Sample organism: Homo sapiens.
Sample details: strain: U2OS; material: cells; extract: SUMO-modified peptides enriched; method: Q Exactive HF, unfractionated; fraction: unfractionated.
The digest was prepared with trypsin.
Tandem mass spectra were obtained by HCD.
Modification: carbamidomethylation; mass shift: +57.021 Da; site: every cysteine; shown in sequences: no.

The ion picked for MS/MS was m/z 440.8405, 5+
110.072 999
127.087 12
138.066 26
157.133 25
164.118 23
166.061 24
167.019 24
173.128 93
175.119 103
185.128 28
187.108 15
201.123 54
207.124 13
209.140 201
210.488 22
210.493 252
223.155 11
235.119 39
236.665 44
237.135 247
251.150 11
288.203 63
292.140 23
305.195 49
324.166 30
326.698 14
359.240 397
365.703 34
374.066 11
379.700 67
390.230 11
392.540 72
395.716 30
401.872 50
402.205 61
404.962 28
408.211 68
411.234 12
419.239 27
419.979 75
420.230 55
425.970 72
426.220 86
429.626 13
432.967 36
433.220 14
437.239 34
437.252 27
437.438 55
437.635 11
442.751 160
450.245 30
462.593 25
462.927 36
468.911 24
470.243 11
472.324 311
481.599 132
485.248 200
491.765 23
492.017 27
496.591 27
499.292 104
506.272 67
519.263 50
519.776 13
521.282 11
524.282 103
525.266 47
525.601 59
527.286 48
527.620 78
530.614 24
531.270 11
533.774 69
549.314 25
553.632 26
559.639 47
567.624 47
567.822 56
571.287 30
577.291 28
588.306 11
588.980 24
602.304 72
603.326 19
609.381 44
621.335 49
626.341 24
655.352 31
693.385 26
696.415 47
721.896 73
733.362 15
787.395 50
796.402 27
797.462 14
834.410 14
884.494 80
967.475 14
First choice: HVSLSPHGPGPHLSTSHLALR
Confidence in the match: high
Modifications: none
Formula: C97H154N32O27
Explained intensity: 76%
Cleavages seen: 18 of 20
From protein: Fibrosin-1-like protein (FBRSL1, Q9HCM7)
Taxon: Homo sapiens
Ions assigned:
| m/z | ion |
|---|---|
| 175.119 | y1 |
| 288.203 | y2 |
| 359.240 | y3 |
| 472.324 | y4 |
| 236.665 | y4(2+) |
| 609.381 | y5 |
| 305.195 | y5(2+) |
| 696.415 | y6 |
| 797.462 | y7 |
| 884.494 | y8 |
| 442.751 | y8(2+) |
| 499.292 | y9(2+) |
| 567.822 | y10(2+) |
| 411.234 | y11(3+) |
| 693.385 | y13(2+) |
| 462.593 | y13(3+) |
| 721.896 | y14(2+) |
| 481.599 | y14(3+) |
| 527.286 | y15(3+) |
| 559.639 | y16(3+) |
| 626.341 | y18(3+) |
| 655.352 | y19(3+) |
| 237.135 | b2 |
| 324.166 | b3 |
| 437.252 | b4 |
| 524.282 | b5 |
| 621.335 | b6 |
| 379.700 | b7(2+) |
| 408.211 | b8(2+) |
| 485.248 | b10(2+) |
| 533.774 | b11(2+) |
| 602.304 | b12(2+) |
| 401.872 | b12(3+) |
| 796.402 | b16(2+) |
| 531.270 | b16(3+) |
| 390.230 | y7-H2O(2+) |
| 419.239 | b4-H2O |
| 506.272 | b5-H2O |
| 603.326 | b6-H2O |
| 787.395 | b16-H2O(2+) |
| 209.140 | a2 |
| 437.239 | p-H2O(5+) |
| 437.438 | p-NH3(5+) |
| 157.133 | internal-LA-CO |
| 173.128 | internal-SL-CO |
| 185.128 | internal-LA |
| 187.108 | internal-VS |
| 201.123 | internal-SL |
| 207.124 | internal-PH-CO |
| 223.155 | internal-HL-CO |
| 235.119 | internal-PH |
| 251.150 | internal-HL |
| 292.140 | internal-PHG |
| 110.072 | imm. H |
| 402.205 | b12(3+)+i |
| 437.635 | p-NH3(5+)+i |
| 462.927 | y13(3+)+i |
| 527.620 | y15(3+)+i |